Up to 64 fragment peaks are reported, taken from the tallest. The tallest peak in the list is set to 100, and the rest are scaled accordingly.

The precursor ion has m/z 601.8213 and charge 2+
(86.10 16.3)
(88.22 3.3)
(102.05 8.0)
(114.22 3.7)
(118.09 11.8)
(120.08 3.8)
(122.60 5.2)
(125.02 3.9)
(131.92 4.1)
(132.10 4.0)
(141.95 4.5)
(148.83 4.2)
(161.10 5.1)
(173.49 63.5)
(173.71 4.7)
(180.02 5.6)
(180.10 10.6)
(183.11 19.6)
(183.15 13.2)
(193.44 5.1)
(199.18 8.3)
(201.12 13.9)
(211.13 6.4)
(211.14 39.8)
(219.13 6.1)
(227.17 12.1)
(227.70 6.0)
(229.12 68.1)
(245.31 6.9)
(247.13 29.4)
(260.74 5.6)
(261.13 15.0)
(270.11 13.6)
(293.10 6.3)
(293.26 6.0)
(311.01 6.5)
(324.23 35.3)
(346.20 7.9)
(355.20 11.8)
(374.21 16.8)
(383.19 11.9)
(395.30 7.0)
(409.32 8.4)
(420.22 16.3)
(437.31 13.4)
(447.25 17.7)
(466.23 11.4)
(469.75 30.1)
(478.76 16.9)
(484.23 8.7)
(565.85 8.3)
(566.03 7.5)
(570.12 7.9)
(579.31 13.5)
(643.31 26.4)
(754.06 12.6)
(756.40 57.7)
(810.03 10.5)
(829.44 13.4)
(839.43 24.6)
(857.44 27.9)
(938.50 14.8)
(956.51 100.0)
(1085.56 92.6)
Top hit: LM(ox)LPDGITVEV
Estimated confidence: 99%
Chemical formula: C53H91N11O18S
Intensity explained: 61%
Bonds covered: 7 of 10
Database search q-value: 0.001
Organism: Homo sapiens
Measured neutral mass: 1201.628 Da
Ions assigned:
ion	m/z
b(9)	956.51
b(10)	1085.56
y(2)-18	229.12
b(7)	756.40
int. LP	211.14
y(2)	247.13
b(8)	857.44
b(6)	643.31
b(8)-18	839.43
int. TV-18	183.11
y(4)	447.25
b(3)	374.21
immonium L/I	86.10
b(2)	261.13
b(9)-18	938.50
int. TV	201.12
int. PDG	270.11
b(6)-64	579.31
int. LP-28	183.15
int. LPDG	383.19
y(1)	118.09
immonium E	102.05
y(3)	346.20

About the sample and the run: The biological source of the sample is Homo sapiens. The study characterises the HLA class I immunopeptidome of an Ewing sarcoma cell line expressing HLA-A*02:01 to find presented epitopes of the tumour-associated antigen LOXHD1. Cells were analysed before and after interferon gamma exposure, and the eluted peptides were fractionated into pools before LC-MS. Conditions of this sample: run type: fraction series; strain: SK-N-MC expressing HLA-A*02:01; material: cells; health: Ewing sarcoma; treatment: untreated; extract: HLA class I peptides (bb7.2 immunoprecipitation); fraction: 1. Protease digestion: not performed. Instrument | Orbitrap Fusion.